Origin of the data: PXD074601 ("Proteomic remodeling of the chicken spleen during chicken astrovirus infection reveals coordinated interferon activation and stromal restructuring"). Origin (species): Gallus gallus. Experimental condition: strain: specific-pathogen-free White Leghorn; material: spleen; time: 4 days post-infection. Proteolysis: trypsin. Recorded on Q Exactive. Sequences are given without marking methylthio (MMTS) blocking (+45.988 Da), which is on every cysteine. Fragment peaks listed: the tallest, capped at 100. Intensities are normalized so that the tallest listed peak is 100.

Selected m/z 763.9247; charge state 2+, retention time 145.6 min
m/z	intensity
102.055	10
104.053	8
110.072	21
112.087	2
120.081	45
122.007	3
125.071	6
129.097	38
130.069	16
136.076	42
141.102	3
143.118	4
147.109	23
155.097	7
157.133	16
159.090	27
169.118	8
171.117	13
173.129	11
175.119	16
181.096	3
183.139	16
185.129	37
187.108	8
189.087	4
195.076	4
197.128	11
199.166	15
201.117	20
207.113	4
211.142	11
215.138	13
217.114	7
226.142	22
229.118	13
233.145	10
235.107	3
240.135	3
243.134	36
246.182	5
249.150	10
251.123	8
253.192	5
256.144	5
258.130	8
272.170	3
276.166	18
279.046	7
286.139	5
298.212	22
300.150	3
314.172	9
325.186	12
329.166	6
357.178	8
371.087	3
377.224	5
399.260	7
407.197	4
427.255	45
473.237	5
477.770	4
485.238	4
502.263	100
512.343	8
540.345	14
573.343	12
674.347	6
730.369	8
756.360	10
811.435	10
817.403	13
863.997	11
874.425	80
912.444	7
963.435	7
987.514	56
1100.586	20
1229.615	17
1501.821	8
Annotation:
y4 502.263
y8 874.425
y9 987.514
b4 427.255
b2 185.129
int IE 243.134
b3 298.212
y10 1100.586
y2 276.166
a2 157.133
y1 175.119
b5 540.345
int IE-CO 215.138
int LD 229.118
y7 817.403
E immonium 102.055
y6 730.369
a5 512.343
a4 399.260
y4-NH3 485.238
R-NH3 immonium 112.087
Putative peptide: ALIEILGSLDPETR
Estimated confidence: 0.99
Modifications: none
Precursor mass error: -0.2 ppm
Matched intensity: 47%
Bond coverage: 10 of 13
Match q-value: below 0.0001
Source protein: Hydroxyacylglutathione hydrolase, mitochondrial (HAGH, Q5ZI23)
Organism: Gallus gallus
Measured neutral mass: 1525.835 Da
Stretches of unproven order: A1-L2, L9-D10, P11-E12